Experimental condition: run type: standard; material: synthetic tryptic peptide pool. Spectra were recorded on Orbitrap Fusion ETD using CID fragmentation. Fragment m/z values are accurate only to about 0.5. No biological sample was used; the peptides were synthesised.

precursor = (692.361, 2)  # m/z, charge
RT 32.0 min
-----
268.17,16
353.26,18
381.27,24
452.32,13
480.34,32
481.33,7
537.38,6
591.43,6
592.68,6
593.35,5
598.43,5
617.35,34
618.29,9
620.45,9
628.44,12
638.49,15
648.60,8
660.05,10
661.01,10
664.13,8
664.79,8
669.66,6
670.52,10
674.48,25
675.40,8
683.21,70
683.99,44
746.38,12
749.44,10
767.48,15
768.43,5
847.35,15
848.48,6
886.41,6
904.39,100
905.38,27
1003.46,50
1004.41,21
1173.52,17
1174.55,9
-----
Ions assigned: 617.35 = y5, 746.38 = y6, 847.35 = y7, 904.39 = y8, 1003.46 = y9, 1173.52 = y11, 268.17 = b3, 381.27 = b4, 480.34 = b5, 537.38 = b6, 638.49 = b7, 767.48 = b8, 886.41 = y8-H2O, 620.45 = b7-H2O, 749.44 = b8-H2O, 353.26 = a4, 452.32 = a5, 683.21 = prec-H2O^2+, 481.33 = b5 isotope, 618.29 = y5 isotope, 768.43 = b8 isotope, 848.48 = y7 isotope, 905.38 = y8 isotope, 1004.41 = y9 isotope, 1174.55 = y11 isotope
Interpretation: PLGLVGTEPESER [very high]
Mods: none | Chemical formula: C59H98N16O22 | Calculated monoisotopic mass: 1382.7042 Da | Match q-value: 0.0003 | Termini: one end was not made by the enzyme | Order not shown by the fragments: P1-L2, P9-R13